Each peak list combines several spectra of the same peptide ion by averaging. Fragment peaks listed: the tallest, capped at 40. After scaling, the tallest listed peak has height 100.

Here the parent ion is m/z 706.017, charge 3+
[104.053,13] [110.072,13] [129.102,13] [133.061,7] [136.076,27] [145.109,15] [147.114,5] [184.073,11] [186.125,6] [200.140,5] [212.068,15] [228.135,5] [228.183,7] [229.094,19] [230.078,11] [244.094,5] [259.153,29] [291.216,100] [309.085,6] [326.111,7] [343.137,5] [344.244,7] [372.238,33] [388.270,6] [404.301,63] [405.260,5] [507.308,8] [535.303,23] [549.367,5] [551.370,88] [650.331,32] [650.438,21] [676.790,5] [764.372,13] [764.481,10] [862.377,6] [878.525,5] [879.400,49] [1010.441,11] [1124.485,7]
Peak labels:
104.05  imm(M)
136.08  imm(Y)
145.11  cleaved tag
229.09  internal NN
230.08  internal DN
259.15  b1
291.22  y1
343.14  internal NNN
344.24  a2
372.24  b2
404.30  y2
507.31  a3
535.30  b3
551.37  y3
650.33  b4
650.44  y4
764.37  b5
764.48  y5
862.38  b6-NH3
878.53  y6
879.40  b6
1010.44  b7
1124.49  b8
ID: (itraq4)-NIYDNDMNNNNVFLK(itraq4) [high]
Formula: C86[13C]6H142N24[15N]2O29S; Theoretical neutral mass: 2115.0299 Da

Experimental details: The specimen is from Plasmodium falciparum. Fragmentation was carried out by HCD.